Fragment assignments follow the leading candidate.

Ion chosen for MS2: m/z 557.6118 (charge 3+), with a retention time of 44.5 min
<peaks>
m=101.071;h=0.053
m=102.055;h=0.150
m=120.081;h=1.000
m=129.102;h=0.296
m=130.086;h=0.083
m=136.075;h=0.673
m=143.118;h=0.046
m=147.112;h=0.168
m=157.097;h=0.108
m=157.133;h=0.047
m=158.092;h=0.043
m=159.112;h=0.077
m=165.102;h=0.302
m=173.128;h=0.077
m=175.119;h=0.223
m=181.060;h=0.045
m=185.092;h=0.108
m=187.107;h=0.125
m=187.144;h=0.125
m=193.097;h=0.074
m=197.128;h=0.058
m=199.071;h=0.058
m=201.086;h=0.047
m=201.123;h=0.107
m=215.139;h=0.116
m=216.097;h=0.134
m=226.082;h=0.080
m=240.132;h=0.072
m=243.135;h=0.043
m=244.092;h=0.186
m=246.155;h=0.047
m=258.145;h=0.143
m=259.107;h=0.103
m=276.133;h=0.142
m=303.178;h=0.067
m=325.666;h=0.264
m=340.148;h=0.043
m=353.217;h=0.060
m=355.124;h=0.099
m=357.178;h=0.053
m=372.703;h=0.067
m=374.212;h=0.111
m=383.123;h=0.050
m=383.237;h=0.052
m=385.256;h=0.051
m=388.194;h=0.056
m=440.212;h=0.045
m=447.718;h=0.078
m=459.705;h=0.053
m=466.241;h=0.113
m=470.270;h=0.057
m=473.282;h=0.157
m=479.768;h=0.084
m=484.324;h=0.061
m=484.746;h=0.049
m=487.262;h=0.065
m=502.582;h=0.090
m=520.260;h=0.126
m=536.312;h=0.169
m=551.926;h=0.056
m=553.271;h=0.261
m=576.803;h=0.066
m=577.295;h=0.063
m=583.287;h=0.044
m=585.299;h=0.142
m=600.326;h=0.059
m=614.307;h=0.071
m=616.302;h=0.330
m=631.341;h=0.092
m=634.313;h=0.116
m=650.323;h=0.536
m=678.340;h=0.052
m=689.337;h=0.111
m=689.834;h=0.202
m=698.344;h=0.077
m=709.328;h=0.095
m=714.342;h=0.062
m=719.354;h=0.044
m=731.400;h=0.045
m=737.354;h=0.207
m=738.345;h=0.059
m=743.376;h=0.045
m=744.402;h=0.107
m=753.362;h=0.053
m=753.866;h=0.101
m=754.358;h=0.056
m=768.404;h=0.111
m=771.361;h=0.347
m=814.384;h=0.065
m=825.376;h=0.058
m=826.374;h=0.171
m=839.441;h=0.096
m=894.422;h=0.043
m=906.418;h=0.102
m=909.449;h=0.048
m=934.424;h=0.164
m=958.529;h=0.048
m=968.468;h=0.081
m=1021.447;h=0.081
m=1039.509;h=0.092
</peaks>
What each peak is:
147.112 y1
631.341 y5
768.404 y6
839.441 y7
968.468 y8
484.746 y8(2+)
1039.509 y9
520.260 y9(2+)
576.803 y10(2+)
634.313 y11(2+)
276.133 b2
698.344 b12(2+)
129.102 y1-18
130.086 y1-17
258.145 y2-18
243.135 y4-18(2+)
614.307 y5-17
753.362 y13-18(2+)
259.107 b2-17
814.384 b7-18
689.337 b12-18(2+)
689.834 b12-17(2+)
753.866 b13-18(2+)
754.358 b13-17(2+)
551.926 p-17(3+)
357.178 QDL internal
101.071 immonium Q
102.055 immonium E
120.081 immonium F
Likeliest peptide: FQQDLAEAHQNLEK (confidence 99%)
Mods: none; Theoretical neutral mass: 1669.8060 Da; Error: +4.5 ppm; Explained intensity: 32%; Cleavages seen: 10 of 13; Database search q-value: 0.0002; Residues whose order the peaks leave open: F1-Q2, Q10-L12

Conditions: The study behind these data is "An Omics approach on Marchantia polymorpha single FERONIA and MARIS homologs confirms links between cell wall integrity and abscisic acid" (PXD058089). The biological material was derived from Marchantia polymorpha. Sample details: run type: fraction series; material: thallus with rhizoids; pooled conditions: Tak-1, Tak-2, Mpfer-1, Mpmri-1; extract: strong cation exchange fractionation; fraction: SCX fraction 6. Protease: trypsin. MS instrument: Q Exactive Plus | fragmentation: HCD.